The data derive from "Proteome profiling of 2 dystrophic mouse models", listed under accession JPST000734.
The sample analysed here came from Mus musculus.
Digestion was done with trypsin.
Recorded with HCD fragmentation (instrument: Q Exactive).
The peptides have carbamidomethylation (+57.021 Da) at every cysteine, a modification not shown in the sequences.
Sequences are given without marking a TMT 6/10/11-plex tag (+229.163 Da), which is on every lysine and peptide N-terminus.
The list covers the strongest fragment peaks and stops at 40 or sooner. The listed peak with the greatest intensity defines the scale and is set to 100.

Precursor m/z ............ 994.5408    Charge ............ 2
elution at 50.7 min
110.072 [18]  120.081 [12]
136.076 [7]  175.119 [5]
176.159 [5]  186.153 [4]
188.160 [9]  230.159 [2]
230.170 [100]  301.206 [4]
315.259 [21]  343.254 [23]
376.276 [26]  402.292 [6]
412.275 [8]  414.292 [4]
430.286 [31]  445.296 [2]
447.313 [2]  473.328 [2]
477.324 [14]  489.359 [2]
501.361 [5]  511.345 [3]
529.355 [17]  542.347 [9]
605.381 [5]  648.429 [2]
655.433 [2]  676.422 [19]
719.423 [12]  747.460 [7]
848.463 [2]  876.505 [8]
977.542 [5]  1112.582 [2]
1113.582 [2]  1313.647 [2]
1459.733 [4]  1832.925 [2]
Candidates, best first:
1. LSVFAETYENQTK | 99%
Modifications: only the fixed ones
Calculated monoisotopic mass: 1987.0668 Da
Error: +0.1 ppm
Share of listed intensity explained: 82%
Bonds covered: 12 of 12
From protein: Dysferlin (Dysf, Q9ESD7)
Protein's organism: Mus musculus
Precursor neutral mass: 1987.067 Da
Order not shown by the fragments: none
Assigned peaks:
mz,ion
376.276,y1
477.324,y2
605.381,y3
719.423,y4
848.463,y5
1112.582,y7
1459.733,y10
343.254,b1
430.286,b2
529.355,b3
676.422,b4
747.460,b5
876.505,b6
977.542,b7
412.275,b2-H2O
511.345,b3-H2O
315.259,a1
402.292,a2
501.361,a3
648.429,a4
120.081,imm F
136.076,imm Y
230.170,whole tag
1113.582,y7 M+1